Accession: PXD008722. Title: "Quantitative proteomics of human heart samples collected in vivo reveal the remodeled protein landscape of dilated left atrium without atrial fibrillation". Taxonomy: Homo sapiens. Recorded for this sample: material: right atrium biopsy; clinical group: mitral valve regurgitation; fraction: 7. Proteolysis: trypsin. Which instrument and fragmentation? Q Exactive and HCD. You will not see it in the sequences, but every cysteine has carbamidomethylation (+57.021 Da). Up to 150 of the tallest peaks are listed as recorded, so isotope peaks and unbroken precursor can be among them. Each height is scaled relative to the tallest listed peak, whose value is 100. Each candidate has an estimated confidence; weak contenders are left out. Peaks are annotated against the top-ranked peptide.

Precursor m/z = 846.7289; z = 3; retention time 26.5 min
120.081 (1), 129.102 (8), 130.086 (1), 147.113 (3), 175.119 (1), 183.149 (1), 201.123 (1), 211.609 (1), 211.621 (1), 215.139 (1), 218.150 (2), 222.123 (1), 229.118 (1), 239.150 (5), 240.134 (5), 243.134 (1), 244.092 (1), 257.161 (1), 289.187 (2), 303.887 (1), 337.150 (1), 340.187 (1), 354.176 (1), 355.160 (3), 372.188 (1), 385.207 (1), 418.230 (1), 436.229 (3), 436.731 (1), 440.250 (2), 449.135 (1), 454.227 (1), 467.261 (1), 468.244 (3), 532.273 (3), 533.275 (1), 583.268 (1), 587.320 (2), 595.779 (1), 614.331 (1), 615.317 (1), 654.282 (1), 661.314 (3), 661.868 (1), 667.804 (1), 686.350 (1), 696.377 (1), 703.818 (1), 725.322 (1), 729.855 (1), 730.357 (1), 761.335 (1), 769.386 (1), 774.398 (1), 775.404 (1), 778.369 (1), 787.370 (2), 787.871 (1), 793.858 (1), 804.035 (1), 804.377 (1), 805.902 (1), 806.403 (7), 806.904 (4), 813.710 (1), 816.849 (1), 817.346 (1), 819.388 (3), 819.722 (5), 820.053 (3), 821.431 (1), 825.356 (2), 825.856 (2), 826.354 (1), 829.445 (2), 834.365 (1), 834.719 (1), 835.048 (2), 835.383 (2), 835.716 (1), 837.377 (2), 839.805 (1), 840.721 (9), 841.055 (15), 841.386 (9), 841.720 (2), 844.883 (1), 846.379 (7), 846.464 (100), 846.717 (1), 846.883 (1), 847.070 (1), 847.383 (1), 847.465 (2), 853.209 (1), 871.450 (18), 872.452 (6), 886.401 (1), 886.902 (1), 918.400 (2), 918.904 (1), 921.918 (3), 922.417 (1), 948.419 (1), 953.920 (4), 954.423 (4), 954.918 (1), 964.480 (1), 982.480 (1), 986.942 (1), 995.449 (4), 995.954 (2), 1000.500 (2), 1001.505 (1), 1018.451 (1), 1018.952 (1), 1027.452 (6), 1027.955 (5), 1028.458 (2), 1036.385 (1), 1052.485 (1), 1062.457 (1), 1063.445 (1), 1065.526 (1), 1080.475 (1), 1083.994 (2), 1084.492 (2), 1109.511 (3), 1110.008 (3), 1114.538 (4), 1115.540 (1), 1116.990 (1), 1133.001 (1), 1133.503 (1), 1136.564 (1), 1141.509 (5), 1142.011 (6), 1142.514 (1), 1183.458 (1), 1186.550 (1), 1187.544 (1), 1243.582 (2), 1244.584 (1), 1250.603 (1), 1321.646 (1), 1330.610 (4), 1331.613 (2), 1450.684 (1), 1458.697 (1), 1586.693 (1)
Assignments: [(147.113, "y(1)+"), (218.150, "y(2)+"), (289.187, "y(3)+"), (418.230, "y(4)+"), (532.273, "y(5)+"), (661.314, "y(6)+"), (774.398, "y(7)+"), (871.450, "y(8)+"), (436.229, "y(8)++"), (1000.500, "y(9)+"), (1114.538, "y(10)+"), (1243.582, "y(11)+"), (1330.610, "y(12)+"), (1458.697, "y(13)+"), (729.855, "y(13)++"), (787.370, "y(14)++"), (844.883, "y(15)++"), (918.400, "y(16)++"), (953.920, "y(17)++"), (1027.452, "y(18)++"), (1083.994, "y(19)++"), (1141.509, "y(20)++"), (804.035, "y(21)+++"), (257.161, "b(2)+"), (372.188, "b(3)+"), (1080.475, "b(9)+"), (834.365, "b(14)++"), (129.102, "y(1)-H2O+"), (130.086, "y(1)-NH3+"), (201.123, "y(2)-NH3+"), (982.480, "y(9)-H2O+"), (778.369, "y(14)-H2O++"), (886.401, "y(16)-CH4SO++"), (921.918, "y(17)-CH4SO++"), (1018.451, "y(18)-H2O++"), (1109.511, "y(20)-CH4SO++"), (1133.001, "y(20)-NH3++"), (239.150, "b(2)-H2O+"), (240.134, "b(2)-NH3+"), (120.081, "b(2)-H2O++"), (354.176, "b(3)-H2O+"), (355.160, "b(3)-NH3+"), (467.261, "b(4)-H2O+"), (468.244, "b(4)-NH3+"), (614.331, "b(5)-H2O+"), (615.317, "b(5)-NH3+"), (686.350, "b(6)-NH3+"), (948.419, "b(8)-NH3+"), (1062.457, "b(9)-H2O+"), (1063.445, "b(9)-NH3+"), (595.779, "b(10)-H2O++"), (703.818, "b(12)-H2O++"), (761.335, "b(13)-NH3++"), (825.356, "b(14)-H2O++"), (825.856, "b(14)-NH3++"), (995.449, "b(17)-NH3++"), (840.721, "prec-H2O+++"), (841.055, "prec-NH3+++"), (215.139, "int IE-CO"), (229.118, "int DI"), (243.134, "int IE"), (244.092, "int EN"), (340.187, "int EPI"), (449.135, "int AM[Oxidation]DD"), (454.227, "int NEPI"), (583.268, "int PIENE"), (436.731, "y(8)++ isotope"), (533.275, "y(5)+ isotope"), (730.357, "y(13)++ isotope"), (775.404, "y(7)+ isotope"), (787.871, "y(14)++ isotope"), (826.354, "b(14)-NH3++ isotope"), (841.386, "prec-NH3+++ isotope"), (841.720, "prec-NH3+++ 2nd isotope"), (872.452, "y(8)+ isotope"), (886.902, "y(16)-CH4SO++ isotope"), (918.904, "y(16)++ isotope"), (922.417, "y(17)-CH4SO++ isotope"), (954.423, "y(17)++ isotope"), (954.918, "y(17)++ 2nd isotope"), (995.954, "b(17)-NH3++ isotope"), (1001.505, "y(9)+ isotope"), (1018.952, "y(18)-H2O++ isotope"), (1027.955, "y(18)++ isotope"), (1028.458, "y(18)++ 2nd isotope"), (1084.492, "y(19)++ isotope"), (1110.008, "y(20)-CH4SO++ isotope"), (1115.540, "y(10)+ isotope"), (1133.503, "y(20)-NH3++ isotope"), (1142.011, "y(20)++ isotope"), (1142.514, "y(20)++ 2nd isotope"), (1244.584, "y(11)+ isotope"), (1331.613, "y(12)+ isotope")]
Putative IDs:
1. QKDIFAM[Oxidation]DDKSENEPIENEAAK (99%)
PTMs: oxidation on M7
Chemical formula: C106H168N28O42S
Intensity explained: 54%
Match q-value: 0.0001
Protein's organism: Homo sapiens
Neutral mass: 2537.165 Da
Order taken from the database: none